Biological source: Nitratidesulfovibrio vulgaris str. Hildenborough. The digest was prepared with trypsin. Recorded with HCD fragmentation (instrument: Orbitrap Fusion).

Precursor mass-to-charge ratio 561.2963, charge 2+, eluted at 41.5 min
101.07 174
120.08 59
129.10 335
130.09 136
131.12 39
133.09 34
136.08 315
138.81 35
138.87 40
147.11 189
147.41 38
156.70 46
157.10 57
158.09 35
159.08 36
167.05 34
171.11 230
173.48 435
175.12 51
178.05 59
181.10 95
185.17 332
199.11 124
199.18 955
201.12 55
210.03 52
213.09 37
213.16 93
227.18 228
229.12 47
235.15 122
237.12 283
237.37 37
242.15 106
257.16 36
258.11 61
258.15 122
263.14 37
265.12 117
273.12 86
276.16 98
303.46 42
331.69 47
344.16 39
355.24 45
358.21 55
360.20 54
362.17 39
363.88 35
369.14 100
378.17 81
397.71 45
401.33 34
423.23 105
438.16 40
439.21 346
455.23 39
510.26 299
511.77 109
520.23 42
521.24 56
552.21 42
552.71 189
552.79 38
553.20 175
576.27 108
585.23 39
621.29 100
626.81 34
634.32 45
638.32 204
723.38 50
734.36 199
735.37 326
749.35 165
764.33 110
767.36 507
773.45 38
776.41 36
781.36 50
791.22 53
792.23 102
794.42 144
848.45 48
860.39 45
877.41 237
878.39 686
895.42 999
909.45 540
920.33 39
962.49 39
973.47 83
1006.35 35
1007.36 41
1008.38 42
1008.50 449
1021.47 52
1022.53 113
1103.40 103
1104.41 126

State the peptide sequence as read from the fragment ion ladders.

With a charge of 2+, the precursor at m/z 561.2963 amounts to 1120.578 Da as a neutral molecule.

Stepping through the y ions from the C-terminus, beginning from water plus a proton (19.018):
y1 147.11: +128.09 = K
y2 276.16: +129.05 = E
y3 423.23: +147.07 = F
y4 510.26: +87.03 = S
y5 638.32: +128.06 = Q
y6 767.36: +129.04 = E
y7 895.42: +128.06 = Q
y8 1008.50: +113.08 = L/I
Beyond the last y ion, up to the whole peptide (MH+): 113.09 = L/I

b ions read from the N-terminal end; the starting point is a proton (1.007):
b2 227.18: +226.17 = maybe L/I + L/I
b3 355.24: +128.06 = Q

The peptide assignment is ILQEQSFEK, for which the calculated mass is 1120.576 Da. Note that the steps do not separate L from I.

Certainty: near certain, 99%
Fragment matches: 895.42 y7; 199.18 a2; 878.39 y7-NH3; 767.36 y6; 1008.50 y8; 439.21 y7-H2O^2+; 129.10 y1-H2O; 510.26 y4; 877.41 y7-H2O; 227.18 b2; 638.32 y5; 147.11 y1; 101.07 immonium Q; 749.35 y6-H2O; 130.09 y1-NH3; 258.15 y2-H2O; 242.15 int(LQ); 423.23 y3; 621.29 y5-NH3; 276.16 y2; 258.11 int(QE); 120.08 immonium F; 355.24 b3
Probable second peptide in the scan: TGGGITLC(+57.02)AGGR (2+), giving 159.08 b2; 175.12 y1; 273.12 b4; 360.20 y4; 520.23 y5; 734.36 y7